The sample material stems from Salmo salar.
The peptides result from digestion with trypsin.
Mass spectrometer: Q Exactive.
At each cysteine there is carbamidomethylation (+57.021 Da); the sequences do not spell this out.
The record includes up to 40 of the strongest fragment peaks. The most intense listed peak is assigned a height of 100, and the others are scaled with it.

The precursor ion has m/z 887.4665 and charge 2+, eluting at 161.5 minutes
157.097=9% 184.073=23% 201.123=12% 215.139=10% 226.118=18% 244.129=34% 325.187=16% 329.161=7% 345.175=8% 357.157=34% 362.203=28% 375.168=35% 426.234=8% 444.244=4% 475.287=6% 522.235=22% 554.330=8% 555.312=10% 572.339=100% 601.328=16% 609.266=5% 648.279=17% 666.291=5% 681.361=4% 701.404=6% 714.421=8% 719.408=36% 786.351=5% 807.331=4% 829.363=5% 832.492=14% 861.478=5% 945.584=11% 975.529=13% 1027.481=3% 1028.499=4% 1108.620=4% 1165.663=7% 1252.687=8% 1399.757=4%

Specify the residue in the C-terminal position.
Lysine (K).

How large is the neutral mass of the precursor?
The m/z less the proton mass (1.00728), all multiplied by 2, is 1772.918 Da.

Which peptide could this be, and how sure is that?
[Carbamyl]-ISMFSGYLLFPINTK (prob. 0.90)

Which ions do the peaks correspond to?
362.203 (y(3)) | 475.287 (y(4)) | 572.339 (y(5)) | 719.408 (y(6)) | 832.492 (y(7)) | 945.584 (y(8)) | 1165.663 (y(10)) | 1252.687 (y(11)) | 1399.757 (y(12)) | 157.097 (b(1)) | 244.129 (b(2)) | 375.168 (b(3)) | 522.235 (b(4)) | 609.266 (b(5)) | 666.291 (b(6)) | 829.363 (b(7)) | 345.175 (y(3)-NH3) | 554.330 (y(5)-H2O) | 555.312 (y(5)-NH3) | 701.404 (y(6)-H2O) | 226.118 (b(2)-H2O) | 357.157 (b(3)-H2O) | 648.279 (b(6)-H2O) | 325.187 (internal-PIN) | 426.234 (internal-PINT)